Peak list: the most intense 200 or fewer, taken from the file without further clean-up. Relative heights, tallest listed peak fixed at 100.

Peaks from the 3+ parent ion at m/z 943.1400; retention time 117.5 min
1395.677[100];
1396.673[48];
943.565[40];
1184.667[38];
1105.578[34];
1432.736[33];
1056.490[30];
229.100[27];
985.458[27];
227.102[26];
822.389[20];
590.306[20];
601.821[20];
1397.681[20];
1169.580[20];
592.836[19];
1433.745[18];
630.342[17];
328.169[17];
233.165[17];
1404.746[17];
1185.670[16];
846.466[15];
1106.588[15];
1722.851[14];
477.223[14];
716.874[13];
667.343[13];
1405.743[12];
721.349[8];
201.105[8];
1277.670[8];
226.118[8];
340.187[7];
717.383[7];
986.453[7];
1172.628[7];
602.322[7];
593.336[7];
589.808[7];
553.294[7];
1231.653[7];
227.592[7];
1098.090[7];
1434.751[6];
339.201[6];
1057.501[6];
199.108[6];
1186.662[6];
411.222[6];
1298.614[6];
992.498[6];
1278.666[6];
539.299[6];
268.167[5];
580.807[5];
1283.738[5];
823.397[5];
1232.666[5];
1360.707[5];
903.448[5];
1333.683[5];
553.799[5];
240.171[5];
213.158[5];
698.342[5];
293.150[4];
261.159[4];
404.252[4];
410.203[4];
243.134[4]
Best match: KGDRVC[Carbamidomethyl]IYLPMVPELAYTMLAC[Carbamidomethyl]AR, firm, 99%
Formula: C124H203N33O34S4
Mass error: -2.5 ppm
Explained intensity: 68%
Cleavages seen: 13 of 23
Protein: Acetyl-coenzyme A synthetase (acsA, Q1D030)
Measured neutral mass: 2826.398 Da
Residues whose order the peaks leave open: K1-Y8, A21-R24
Marked peaks:
- y12, 1395.677
- y12 iso1, 1396.673
- b9, 1105.578
- b12, 1432.736
- y9, 1056.490
- internal PM, 229.100
- y8, 985.458
- internal PE, 227.102
- y7, 822.389
- y5, 590.306
- b10 2+, 601.821
- y12 iso2, 1397.681
- y10, 1169.580
- b12 iso1, 1433.745
- internal PMV, 328.169
- a12, 1404.746
- b9 iso1, 1106.588
- y15, 1722.851
- y4, 477.223
- b12 2+, 716.874
- b11 2+, 667.343
- a12 iso1, 1405.743
- y6, 721.349
- internal PM-CO, 201.105
- internal PEL, 340.187
- b10 2+ iso1, 602.322
- b9 2+, 553.294
- b12 iso2, 1434.751
- y9 iso1, 1057.501
- internal PE-CO, 199.108
- internal PELA, 411.222
- y11, 1298.614
- b8, 992.498
- b5-NH3, 539.299
- y7 iso1, 823.397
- b11, 1333.683
- b9 2+ iso1, 553.799
- y12 2+, 698.342
- internal EL, 243.134

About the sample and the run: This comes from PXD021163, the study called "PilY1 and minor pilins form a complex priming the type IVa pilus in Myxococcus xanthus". Species sampled: Myxococcus xanthus DK 1622. The proteins had been digested by trypsin. MS instrument: Q Exactive.